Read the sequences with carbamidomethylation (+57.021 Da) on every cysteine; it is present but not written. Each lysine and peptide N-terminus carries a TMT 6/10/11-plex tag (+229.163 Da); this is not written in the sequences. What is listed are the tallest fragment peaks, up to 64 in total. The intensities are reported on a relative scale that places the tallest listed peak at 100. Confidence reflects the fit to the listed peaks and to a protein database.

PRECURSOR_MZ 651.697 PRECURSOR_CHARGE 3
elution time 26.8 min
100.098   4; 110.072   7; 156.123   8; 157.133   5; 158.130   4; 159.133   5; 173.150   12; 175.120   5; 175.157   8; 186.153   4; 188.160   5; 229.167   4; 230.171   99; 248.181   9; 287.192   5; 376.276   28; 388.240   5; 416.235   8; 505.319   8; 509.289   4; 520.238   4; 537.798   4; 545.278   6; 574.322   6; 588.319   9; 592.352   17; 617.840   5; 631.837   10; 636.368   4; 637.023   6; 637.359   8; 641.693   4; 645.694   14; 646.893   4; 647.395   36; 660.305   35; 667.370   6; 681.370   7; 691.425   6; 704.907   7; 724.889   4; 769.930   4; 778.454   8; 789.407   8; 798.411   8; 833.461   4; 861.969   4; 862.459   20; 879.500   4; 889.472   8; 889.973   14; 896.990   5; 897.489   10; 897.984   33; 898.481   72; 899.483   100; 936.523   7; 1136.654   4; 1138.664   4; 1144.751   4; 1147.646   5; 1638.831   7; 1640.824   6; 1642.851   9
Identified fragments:
376.28: y1
505.32: y2
592.35: y3
691.43: y4
778.45: y5
879.50: y6
936.52: y7
647.40: y8(2+)
704.91: y9(2+)
287.19: b1
416.24: b2
545.28: b3
660.31: b4
509.29: b5(2+)
537.80: b6(2+)
588.32: b7(2+)
631.84: b8(2+)
681.37: b9(2+)
724.89: b10(2+)
789.41: b11(2+)
388.24: a2
645.69: precursor-18(3+)
230.17: tag ion
Proposed sequence: GEEDKGTSVSEK
Reliability: 0.99
Chemical formula: C74[13C]12H144N17[15N]3O30
Explained intensity: 43%
Cleavages seen: 11 of 11
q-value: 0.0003
Protein: THUMP domain-containing protein 1 (THUMPD1, A0A669CFK8)
Taxon: Oreochromis niloticus
Measured neutral mass: 1952.069 Da

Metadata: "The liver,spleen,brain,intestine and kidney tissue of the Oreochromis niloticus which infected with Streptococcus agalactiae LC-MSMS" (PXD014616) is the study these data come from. Species of origin: Oreochromis niloticus niloticus. Conditions of this sample: fraction: 5. The digestion used trypsin. The measurements used Q Exactive as the mass spectrometer and HCD for fragmentation.